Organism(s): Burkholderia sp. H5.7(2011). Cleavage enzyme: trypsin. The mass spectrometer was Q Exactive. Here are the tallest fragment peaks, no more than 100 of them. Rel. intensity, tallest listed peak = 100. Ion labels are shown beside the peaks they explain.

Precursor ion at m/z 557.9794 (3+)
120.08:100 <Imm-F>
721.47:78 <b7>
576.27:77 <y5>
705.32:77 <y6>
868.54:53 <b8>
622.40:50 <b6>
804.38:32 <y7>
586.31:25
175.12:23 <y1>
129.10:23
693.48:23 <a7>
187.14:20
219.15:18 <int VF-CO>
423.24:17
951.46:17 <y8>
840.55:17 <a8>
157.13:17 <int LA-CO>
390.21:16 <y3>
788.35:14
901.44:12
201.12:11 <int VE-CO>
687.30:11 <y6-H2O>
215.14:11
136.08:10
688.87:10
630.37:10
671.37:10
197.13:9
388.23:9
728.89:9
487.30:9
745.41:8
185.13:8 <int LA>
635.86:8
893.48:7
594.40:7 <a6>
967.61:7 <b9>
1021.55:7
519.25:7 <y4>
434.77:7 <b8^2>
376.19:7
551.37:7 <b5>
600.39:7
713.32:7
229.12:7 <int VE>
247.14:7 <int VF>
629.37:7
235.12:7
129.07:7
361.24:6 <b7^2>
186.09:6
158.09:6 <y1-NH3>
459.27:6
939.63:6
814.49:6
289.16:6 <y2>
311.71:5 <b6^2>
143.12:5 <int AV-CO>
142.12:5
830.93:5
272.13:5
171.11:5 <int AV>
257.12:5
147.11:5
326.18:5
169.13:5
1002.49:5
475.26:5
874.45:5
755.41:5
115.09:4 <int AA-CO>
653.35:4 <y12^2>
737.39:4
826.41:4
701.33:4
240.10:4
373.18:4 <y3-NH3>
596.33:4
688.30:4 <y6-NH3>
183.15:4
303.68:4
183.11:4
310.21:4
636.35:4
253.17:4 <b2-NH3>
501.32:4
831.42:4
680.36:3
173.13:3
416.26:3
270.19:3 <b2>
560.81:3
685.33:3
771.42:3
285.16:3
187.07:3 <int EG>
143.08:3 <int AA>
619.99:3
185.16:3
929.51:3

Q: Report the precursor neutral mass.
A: 1670.916 Da = 3 × (m/z − 1.00728).

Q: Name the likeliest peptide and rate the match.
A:
1. LRPLAAVFVEGETNR: firm

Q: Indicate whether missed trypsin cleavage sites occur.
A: None present.

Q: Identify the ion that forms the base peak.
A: That's Imm-F at m/z 120.08, in other words the immonium ion of phenylalanine.

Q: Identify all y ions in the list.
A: y1, y2, y3, y4, y5, y6, y7, y8 and y12.